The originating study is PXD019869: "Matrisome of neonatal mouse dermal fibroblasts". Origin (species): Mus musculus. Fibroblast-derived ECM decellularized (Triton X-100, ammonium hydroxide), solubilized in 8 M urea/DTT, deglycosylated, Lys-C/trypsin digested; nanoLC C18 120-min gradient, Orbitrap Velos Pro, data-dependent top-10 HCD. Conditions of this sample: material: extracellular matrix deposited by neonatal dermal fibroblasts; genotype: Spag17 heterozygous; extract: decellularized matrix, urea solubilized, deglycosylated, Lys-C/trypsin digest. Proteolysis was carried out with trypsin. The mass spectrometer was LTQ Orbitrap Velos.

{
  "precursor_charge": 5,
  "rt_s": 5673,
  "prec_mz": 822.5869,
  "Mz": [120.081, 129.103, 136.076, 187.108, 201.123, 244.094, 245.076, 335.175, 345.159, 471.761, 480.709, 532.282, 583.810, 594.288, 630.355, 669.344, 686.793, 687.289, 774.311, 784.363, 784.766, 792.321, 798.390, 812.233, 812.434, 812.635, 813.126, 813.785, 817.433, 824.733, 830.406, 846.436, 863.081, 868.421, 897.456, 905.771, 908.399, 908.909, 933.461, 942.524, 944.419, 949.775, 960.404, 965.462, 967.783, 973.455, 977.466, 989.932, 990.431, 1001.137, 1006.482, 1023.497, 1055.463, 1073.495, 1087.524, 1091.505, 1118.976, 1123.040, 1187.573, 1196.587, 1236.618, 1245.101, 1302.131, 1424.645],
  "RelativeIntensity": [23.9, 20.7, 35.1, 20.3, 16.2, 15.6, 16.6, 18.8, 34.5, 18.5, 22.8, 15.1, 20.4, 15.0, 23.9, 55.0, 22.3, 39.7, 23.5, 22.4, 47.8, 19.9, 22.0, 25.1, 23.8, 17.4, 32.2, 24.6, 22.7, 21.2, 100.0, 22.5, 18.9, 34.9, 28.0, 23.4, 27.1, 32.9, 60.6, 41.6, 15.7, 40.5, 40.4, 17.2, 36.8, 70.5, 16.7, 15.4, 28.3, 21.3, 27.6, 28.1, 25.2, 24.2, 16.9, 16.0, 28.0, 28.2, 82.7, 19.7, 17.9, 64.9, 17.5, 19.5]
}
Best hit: VSN(deam)GAGSMSVSLVADENPFAQGALRSEDC(cam)FILDHGRDGK with an M+1 precursor
Estimated probability: 60%
Other candidates: VSN(deam)GAGSMSVSLVADEN(deam)PFAQGALRSEDC(cam)FILDHGRDGK (25%)
Protein match: Gelsolin (Gsn, P13020)
Position in protein: 301-339
Assigned peaks (best match):
immonium F: 120.081
y1-H2O: 129.103
b2: 187.108
int(SL): 201.123
int(EN): 244.094
int(DE): 245.076
y6++: 335.175
y5: 532.282
y6: 669.344
b9-H2O: 774.311
y7: 784.363
b9: 792.321
y22+++: 830.406
y23+++: 868.421
y8: 897.456
y25+++: 949.775
b11-H2O: 960.404
y26+++: 973.455
y27+++: 1006.482
y18++: 1023.497
b12-H2O: 1073.495
y19++: 1087.524
b12: 1091.505
y20++: 1123.040
y21-H2O++: 1187.573
y21++: 1196.587
y22++: 1245.101
y23++: 1302.131